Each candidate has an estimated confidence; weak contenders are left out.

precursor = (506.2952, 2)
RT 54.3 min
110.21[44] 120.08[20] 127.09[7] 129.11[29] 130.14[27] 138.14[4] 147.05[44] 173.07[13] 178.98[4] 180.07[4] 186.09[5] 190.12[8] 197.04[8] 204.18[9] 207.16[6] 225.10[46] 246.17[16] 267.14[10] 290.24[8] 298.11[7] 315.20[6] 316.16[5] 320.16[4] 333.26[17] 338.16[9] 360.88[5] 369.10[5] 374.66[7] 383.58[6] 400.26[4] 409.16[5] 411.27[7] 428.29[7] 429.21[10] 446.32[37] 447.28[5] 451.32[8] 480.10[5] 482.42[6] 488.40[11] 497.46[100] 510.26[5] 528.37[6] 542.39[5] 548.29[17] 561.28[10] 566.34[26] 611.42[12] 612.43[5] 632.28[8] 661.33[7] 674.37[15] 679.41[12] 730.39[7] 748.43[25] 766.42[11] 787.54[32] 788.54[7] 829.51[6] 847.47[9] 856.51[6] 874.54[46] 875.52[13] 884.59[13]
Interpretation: HSLIDLSVK
P(correct): 99%
Precursor mass error: -0.2 ppm
Cleavages seen: 8 of 8
Observed mass: 1010.576 Da
Stretches of unproven order: none
Peak annotations:
110.21[44](unassigned) 120.08[20](unassigned) 127.09[7](unassigned) 129.11[29](y1-H2O) 130.14[27](unassigned) 138.14[4](unassigned) 147.05[44](y1) 173.07[13](unassigned) 178.98[4](unassigned) 180.07[4](unassigned) 186.09[5](unassigned) 190.12[8](unassigned) 197.04[8](a2) 204.18[9](unassigned) 207.16[6](b2-H2O) 225.10[46](b2) 246.17[16](y2) 267.14[10](unassigned) 290.24[8](unassigned) 298.11[7](unassigned) 315.20[6](y3-H2O) 316.16[5](unassigned) 320.16[4](b3-H2O) 333.26[17](y3) 338.16[9](b3) 360.88[5](unassigned) 369.10[5](unassigned) 374.66[7](unassigned) 383.58[6](unassigned) 400.26[4](unassigned) 409.16[5](unassigned) 411.27[7](unassigned) 428.29[7](y4-H2O) 429.21[10](unassigned) 446.32[37](y4) 447.28[5](y4 iso1) 451.32[8](b4) 480.10[5](unassigned) 482.42[6](unassigned) 488.40[11](unassigned) 497.46[100](parent-H2O++) 510.26[5](unassigned) 528.37[6](unassigned) 542.39[5](unassigned) 548.29[17](b5-H2O) 561.28[10](y5) 566.34[26](b5) 611.42[12](unassigned) 612.43[5](unassigned) 632.28[8](unassigned) 661.33[7](b6-H2O) 674.37[15](y6) 679.41[12](b6) 730.39[7](unassigned) 748.43[25](b7-H2O) 766.42[11](b7) 787.54[32](y7) 788.54[7](y7 iso1) 829.51[6](unassigned) 847.47[9](b8-H2O) 856.51[6](y8-H2O) 874.54[46](y8) 875.52[13](y8 iso1) 884.59[13](unassigned)

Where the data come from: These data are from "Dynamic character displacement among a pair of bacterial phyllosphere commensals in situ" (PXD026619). Species in the dataset: Rhizobium sp. Leaf68 and Sphingomonas sp. Leaf257. The proteins underwent trypsin digestion. Instrument = Orbitrap Fusion; fragmentation = HCD. The fragment scans are low resolution (about ±0.5 m/z).